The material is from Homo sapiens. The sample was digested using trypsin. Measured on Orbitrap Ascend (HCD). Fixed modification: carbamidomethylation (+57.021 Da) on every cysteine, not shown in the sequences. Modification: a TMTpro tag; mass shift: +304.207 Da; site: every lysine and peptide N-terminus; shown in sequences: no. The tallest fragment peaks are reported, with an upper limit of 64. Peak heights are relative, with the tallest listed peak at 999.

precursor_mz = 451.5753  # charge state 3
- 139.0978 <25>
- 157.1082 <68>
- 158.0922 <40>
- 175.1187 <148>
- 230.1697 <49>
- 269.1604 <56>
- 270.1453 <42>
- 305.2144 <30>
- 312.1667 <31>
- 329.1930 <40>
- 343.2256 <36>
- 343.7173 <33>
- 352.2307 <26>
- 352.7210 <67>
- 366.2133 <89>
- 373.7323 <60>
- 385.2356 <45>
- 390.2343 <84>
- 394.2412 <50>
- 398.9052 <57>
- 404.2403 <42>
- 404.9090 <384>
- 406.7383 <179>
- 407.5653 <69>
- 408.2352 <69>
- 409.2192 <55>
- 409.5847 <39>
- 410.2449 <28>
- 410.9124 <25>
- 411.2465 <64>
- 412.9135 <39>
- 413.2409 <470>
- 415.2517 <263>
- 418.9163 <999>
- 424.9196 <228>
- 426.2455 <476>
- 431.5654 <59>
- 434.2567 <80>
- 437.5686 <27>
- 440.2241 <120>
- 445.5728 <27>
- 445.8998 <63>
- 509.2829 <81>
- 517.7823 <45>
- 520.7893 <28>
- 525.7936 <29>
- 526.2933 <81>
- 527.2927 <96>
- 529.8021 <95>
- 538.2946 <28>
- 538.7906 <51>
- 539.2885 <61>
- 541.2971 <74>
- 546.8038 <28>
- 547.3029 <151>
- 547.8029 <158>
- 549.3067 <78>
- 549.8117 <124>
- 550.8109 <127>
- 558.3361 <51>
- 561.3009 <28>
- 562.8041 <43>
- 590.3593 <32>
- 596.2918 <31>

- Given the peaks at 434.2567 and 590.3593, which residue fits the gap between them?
  The separation is 156.1026, consistent with arginine (R) at residue mass 156.1011.

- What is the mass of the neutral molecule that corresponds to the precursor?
  From (m/z − 1.00728) × 3 we get 1351.704 Da.

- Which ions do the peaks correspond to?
  y1 175.12
y3 329.19
y4 426.25
b1 434.26
b2 590.36
b3(2+) 373.73
y1-18 157.11
y1-17 158.09
y3-17 312.17
y4-18 408.24
y4-17 409.22
y5-98 509.28
y7-98(2+) 411.25
b4-98(2+) 415.25
precursor-98(3+) 418.92
precursor-18(3+) 445.57
precursor-17(3+) 445.90
tag ion 305.21

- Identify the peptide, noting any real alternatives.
  #1 ERRT(+79.97)PPGR	secure